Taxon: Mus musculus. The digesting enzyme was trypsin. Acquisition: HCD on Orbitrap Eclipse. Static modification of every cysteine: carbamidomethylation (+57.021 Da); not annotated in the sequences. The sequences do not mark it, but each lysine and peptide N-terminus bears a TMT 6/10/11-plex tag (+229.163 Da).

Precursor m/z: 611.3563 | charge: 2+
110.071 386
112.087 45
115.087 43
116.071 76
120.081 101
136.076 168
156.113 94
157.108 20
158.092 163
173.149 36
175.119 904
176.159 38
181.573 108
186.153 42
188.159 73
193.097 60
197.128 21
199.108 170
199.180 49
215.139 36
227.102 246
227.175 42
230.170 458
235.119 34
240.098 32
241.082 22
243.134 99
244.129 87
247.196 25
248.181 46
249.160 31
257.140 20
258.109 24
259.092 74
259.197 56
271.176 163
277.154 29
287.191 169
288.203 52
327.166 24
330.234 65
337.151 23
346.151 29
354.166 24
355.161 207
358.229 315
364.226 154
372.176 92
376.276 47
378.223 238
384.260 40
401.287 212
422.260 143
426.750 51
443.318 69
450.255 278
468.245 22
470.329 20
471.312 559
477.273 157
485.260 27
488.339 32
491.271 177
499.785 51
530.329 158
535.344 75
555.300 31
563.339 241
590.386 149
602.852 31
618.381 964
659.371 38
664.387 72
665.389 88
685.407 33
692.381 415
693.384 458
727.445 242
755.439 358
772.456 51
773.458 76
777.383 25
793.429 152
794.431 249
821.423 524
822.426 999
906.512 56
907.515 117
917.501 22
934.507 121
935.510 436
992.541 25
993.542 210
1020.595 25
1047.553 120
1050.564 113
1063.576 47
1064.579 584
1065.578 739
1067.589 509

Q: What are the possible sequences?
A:
* GYLEELLR | 99%

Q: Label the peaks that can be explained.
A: imm(R-NH3) 112.087, imm(Y) 136.076, y1-H2O 157.108, y1-NH3 158.092, y1 175.119, tag ion 230.170, a1 259.197, y2-NH3 271.176, b1 287.191, y2 288.203, internal LEE-H2O 354.166, internal LEE 372.176, y3-NH3 384.260, y3 401.287, a2 422.260, b2 450.255, internal LEEL 485.260, y4 530.329, a3 535.344, b3 563.339, y5 659.371, a4 664.387, b4 692.381, y6 772.456, a5 793.429, b5 821.423, a6 906.512, y7-H2O 917.501, b6 934.507, y7 935.510